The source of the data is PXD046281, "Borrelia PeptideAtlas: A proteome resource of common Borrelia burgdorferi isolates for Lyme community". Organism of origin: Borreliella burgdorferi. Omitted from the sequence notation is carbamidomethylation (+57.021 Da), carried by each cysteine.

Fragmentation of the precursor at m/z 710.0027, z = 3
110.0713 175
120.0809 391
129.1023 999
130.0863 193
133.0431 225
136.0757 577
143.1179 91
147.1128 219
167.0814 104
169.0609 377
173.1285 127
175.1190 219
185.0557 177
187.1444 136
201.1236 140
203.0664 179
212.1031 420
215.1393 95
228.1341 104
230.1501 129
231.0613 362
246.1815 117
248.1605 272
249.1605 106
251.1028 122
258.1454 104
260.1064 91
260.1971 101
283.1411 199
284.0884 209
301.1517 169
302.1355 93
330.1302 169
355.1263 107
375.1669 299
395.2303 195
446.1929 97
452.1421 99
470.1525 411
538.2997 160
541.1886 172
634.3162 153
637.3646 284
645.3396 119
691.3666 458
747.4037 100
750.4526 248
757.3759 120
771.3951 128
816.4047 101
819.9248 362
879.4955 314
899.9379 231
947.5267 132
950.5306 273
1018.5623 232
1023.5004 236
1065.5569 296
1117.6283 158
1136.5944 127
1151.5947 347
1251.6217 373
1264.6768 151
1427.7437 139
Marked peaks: imm(F) 120.0809, y1-H2O 129.1023, y1-NH3 130.0863, imm(C(cam)) 133.0431, imm(Y) 136.0757, y1 147.1128, a2 203.0664, y2-H2O 230.1501, b2 231.0613, y2 248.1605, y2 13C 249.1605, a3 302.1355, b3 330.1302, PNY internal 375.1669, y3 395.2303, y12++ 771.3951, y13++ 819.9248, y14++ 899.9379, y8 1023.5004, y9 1151.5947, y10 1264.6768, y11 1427.7437
Plausible peptides:
#1 DDVCPNYIKEQEEIFTK	high
Modifications: only the fixed ones
Elemental formula: C93H142N22O33S
Calculated mass: 2126.9830 Da
Precursor error: +1.5 ppm
Precursor neutral mass: 2126.986 Da